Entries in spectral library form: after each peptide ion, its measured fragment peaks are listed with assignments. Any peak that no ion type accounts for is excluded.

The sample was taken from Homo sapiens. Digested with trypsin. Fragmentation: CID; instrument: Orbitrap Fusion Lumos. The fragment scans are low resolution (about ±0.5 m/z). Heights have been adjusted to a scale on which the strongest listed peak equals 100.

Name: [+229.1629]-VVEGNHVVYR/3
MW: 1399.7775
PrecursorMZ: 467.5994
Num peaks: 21
337.21 13 y5++
394.30 2 y6++
419.33 25 y3-H2O+
422.72 19 y7++
433.22 46 b6++
437.28 40 y3+
438.28 5 y3+ isotope
461.97 100 prec-H2O+++
482.75 13 b7++
487.28 9 y8++
523.61 14 b8-H2O++
532.35 6 b8++
536.35 32 y4+
537.28 6 y4+ isotope
557.36 19 b3+
558.30 2 b3+ isotope
614.39 5 b4+
673.34 3 y5+
728.41 23 b5+
729.48 4 b5+ isotope
865.53 2 b6+
Probability correct: 99%

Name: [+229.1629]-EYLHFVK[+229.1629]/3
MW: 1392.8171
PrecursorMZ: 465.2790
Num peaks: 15
376.28 28 y1+
377.15 2 y1+ isotope
380.30 10 y4++
386.79 100 b4++
459.44 9 prec-H2O+++
475.39 39 y2+
476.22 6 y2+ isotope
518.55 3 y6++
522.29 2 b2+
622.47 47 y3+
623.48 5 y3+ isotope
635.40 44 b3+
636.39 6 b3+ isotope
772.45 12 b4+
773.39 2 b4+ isotope
Probability correct: 99%

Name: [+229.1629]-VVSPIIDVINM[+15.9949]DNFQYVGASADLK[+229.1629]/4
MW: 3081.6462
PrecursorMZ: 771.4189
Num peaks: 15
376.25 77 y1+
377.31 17 y1+ isotope
489.33 26 y2+
604.33 100 y3+
605.32 21 y3+ isotope
675.47 39 y4+
762.46 48 y5+
890.59 27 y7+
891.74 17 y7+ isotope
902.30 30 b14++ or y14++
953.53 21 b7+
959.56 30 y15++
1047.88 56 b16++
1052.64 21 b8+
1097.35 63 b17++
Probability correct: 99%

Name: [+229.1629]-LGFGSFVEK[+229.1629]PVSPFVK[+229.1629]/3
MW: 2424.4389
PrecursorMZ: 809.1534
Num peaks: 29
343.26 7 b1+
376.35 28 y1+
400.24 7 b2+
475.34 13 y2+
547.35 7 b3+
622.31 9 y3+
680.60 81 y8++
691.34 10 b5+
712.37 100 b9++
719.44 68 y4+
720.46 28 y4+ isotope
745.16 14 y9++
761.13 17 b10++
788.53 6 y5-H2O+
838.57 11 b6+
854.24 72 b12++
868.26 10 y11++
911.80 8 y12++
937.53 15 b7+
938.58 6 b7+ isotope
940.24 26 y13++
976.49 18 b14++
1002.64 86 y7+
1003.64 52 y7+ isotope
1013.80 20 y14++
1025.58 9 b15++
1042.38 60 y15++
1066.55 43 b8+
1067.60 25 b8+ isotope
Probability correct: 99%